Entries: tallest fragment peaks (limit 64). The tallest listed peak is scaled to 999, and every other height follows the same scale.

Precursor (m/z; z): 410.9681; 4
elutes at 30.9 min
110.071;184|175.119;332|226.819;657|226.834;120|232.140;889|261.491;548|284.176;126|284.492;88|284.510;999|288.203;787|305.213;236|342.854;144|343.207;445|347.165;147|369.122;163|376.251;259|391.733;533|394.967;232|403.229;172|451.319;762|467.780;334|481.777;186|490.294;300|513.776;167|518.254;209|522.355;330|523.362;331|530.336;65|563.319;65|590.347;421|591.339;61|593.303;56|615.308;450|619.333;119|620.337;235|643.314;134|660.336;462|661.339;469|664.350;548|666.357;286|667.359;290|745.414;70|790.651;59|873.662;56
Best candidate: [+304.2071]-SHRPPM[+15.9949]PDDLR
Match confidence: 99%
Mods: a TMTpro tag on the N-terminus and oxidation on M6
Chemical formula: C63[13C]7H114N20[15N]2O21S
Monoisotopic mass: 1639.8425 Da
Mass error: +0.5 ppm
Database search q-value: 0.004
Observed mass: 1639.843 Da
Stretches of unproven order: S1-R3, P5-M6
Assignments: y2 = 288.203, b4^3+ = 261.491, b4^2+ = 391.733, y5 = 615.308, b3^2+ = 343.207, y1 = 175.119, tag ion = 305.213, parent-64^4+ = 394.967, y4 = 518.254, H immonium = 110.071, y3 = 403.229, b6^2+ = 513.776, b6^3+ = 342.854

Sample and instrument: Digest: trypsin. Instrument for these spectra: Orbitrap Fusion Lumos.